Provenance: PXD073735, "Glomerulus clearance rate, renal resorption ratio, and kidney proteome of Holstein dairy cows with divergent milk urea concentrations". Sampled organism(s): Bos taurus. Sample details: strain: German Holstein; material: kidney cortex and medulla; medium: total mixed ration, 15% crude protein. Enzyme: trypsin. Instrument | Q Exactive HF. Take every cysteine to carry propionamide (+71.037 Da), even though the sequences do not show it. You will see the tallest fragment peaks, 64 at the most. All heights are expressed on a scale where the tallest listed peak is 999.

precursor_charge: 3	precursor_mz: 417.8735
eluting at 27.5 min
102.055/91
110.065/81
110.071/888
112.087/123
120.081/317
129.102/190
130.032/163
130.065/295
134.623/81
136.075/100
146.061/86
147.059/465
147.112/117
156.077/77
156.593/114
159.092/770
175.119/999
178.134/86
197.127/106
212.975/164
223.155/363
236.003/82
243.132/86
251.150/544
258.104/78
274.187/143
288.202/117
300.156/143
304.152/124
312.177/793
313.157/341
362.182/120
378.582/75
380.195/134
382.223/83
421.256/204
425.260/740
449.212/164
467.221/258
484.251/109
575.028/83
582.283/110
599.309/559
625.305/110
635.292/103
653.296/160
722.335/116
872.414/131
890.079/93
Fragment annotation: Imm-E 102.055, Imm-H 110.071, Imm-R-NH3 112.087, y_2++ 156.593, Imm-W 159.092, y_1 175.119, a_2 223.155, int(LE) 243.132, b_2 251.150, y_4++ 300.156, y_2 312.177, b_3-H2O 362.182, b_3 380.195, y_3 425.260, b_4-H2O 449.212, b_4 467.221, y_4-NH3 582.283, y_4 599.309, a_5 625.305, b_5-H2O 635.292, b_5 653.296, y_6 872.414
Peptide: HLESWCIHR [99%]
Elemental formula: C55H82N18O14S; Calculated mass: 1250.5979 Da; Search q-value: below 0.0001; Species: Bos taurus; Neutral mass: 1250.599 Da